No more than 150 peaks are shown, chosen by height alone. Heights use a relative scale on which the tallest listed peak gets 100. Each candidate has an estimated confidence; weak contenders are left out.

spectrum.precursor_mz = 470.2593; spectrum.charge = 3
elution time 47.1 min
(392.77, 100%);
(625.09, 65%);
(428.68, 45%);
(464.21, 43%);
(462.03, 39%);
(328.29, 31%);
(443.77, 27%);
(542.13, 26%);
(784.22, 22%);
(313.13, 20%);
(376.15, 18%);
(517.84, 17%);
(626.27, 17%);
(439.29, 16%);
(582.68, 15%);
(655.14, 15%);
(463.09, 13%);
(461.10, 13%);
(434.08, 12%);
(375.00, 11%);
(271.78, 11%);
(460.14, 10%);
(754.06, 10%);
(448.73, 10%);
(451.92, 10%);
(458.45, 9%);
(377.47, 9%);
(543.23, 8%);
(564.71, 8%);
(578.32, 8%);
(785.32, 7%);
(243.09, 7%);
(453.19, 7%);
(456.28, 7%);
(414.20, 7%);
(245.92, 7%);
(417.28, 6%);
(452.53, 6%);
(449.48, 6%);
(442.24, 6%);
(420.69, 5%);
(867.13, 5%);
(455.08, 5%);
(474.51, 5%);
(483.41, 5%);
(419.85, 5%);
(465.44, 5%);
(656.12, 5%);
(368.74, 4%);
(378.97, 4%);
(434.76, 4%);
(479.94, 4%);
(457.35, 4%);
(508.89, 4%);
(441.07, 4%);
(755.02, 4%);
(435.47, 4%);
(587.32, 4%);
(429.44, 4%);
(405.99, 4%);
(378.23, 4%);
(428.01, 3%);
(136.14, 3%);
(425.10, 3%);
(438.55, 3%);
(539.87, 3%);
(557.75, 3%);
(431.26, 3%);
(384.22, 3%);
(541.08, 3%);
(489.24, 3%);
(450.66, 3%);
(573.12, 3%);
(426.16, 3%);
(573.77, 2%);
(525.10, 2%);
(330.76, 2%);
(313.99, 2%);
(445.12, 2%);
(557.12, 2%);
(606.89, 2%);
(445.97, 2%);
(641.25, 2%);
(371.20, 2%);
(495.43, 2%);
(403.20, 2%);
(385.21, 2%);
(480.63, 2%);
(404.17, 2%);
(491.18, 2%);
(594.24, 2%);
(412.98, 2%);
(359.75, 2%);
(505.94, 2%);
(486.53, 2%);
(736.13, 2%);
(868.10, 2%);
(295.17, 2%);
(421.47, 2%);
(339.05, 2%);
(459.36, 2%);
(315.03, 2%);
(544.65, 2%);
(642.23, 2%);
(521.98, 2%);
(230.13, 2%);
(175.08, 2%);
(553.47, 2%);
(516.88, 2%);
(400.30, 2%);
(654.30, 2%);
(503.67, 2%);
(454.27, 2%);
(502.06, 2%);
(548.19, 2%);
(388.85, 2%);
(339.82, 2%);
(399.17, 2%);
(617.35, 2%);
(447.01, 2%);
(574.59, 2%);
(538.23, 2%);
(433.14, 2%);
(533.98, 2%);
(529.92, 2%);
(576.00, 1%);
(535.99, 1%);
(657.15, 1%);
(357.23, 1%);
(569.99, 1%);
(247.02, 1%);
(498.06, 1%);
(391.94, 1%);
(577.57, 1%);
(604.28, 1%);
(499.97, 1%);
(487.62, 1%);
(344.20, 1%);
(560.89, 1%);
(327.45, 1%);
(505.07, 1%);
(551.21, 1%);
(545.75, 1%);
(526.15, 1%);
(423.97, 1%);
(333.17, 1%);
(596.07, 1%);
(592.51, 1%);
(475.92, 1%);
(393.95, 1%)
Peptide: (tmt)-AIQLEYSEAR (99%)
Monoisotopic mass: 1407.7561 Da
Precursor mass error: -0.0 ppm
Matched intensity: 52%
Organism: Mus musculus
Precursor neutral mass: 1407.756 Da
Order taken from the database: A1-Q3, A9-R10
Ion assignments:
  245.92 y2
  313.13 y5^2
  328.29 b4^2
  375.00 y3
  377.47 y6^2
  392.77 b5^2
  434.08 y7^2
  462.03 y4
  463.09 y4 M+1
  464.21 prec-H2O^3
  517.84 b7^2
  525.10 b3-NH3
  542.13 b3
  543.23 b3 M+1
  582.68 b8^2
  625.09 y5
  626.27 y5 M+1
  655.14 b4
  656.12 b4 M+1
  754.06 y6
  755.02 y6 M+1
  784.22 b5
  785.32 b5 M+1
  867.13 y7
  868.10 y7 M+1

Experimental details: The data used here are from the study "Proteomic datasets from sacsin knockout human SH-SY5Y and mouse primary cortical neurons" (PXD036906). The material is from Mus musculus. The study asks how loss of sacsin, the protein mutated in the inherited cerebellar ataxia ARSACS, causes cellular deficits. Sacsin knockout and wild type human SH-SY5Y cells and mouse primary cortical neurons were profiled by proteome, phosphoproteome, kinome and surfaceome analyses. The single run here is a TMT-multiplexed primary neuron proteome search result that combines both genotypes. Proteins were proteolysed with trypsin. The fragmentation method was CID. Expect fragment mass errors of up to 0.5 m/z.